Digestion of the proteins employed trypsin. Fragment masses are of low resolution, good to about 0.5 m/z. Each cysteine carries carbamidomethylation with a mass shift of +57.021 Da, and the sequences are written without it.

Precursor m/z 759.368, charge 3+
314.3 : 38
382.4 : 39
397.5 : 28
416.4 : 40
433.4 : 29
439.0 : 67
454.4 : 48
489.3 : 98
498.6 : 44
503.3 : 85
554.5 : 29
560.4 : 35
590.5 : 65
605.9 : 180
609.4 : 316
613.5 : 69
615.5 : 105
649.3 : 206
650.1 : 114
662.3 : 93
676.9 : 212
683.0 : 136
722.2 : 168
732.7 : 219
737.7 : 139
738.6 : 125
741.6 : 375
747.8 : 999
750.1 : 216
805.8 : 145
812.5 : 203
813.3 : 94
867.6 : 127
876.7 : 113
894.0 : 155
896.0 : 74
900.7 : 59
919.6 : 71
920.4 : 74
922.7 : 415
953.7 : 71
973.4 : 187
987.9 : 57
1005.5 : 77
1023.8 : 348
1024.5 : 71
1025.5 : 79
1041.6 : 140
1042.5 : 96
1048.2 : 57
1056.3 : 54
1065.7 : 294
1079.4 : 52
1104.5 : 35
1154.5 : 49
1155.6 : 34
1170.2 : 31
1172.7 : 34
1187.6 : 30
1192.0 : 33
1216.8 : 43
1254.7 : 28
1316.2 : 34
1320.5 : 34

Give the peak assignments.
y4 at 489.3 | y5 at 649.3 | y8 at 1005.5 | y8^2 at 503.3 | y9 at 1104.5 | y10^2 at 609.4 | y13^2 at 812.5 | y14^2 at 894.0 | y15^2 at 922.7 | y15^3 at 615.5 | y16^2 at 973.4 | y17^2 at 1023.8 | y17^3 at 683.0 | b10 at 1172.7 | b18^2 at 1065.7 | b10-H2O at 1154.5 | b14-H2O^2 or b14-NH3^2 at 805.8 | y5 13C at 650.1 | b10-H2O 13C at 1155.6

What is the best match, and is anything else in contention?
ETTTGYYKDIVENICGREK
Probability correct: 0.99

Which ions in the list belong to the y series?
y4, y5, y8, y9, y10, y13, y14, y15, y16 and y17.

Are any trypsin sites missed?
The enzyme failed to cut after K8 and R17, giving a count of 2.

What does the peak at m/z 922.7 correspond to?
m/z 922.7, ion y15^2, the last 15 residues (GYYKDIVENICGREK), charge 2+.

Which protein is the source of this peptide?
Lamina-associated polypeptide 2, isoform alpha (TMPO, P42166), residues 316 to 334.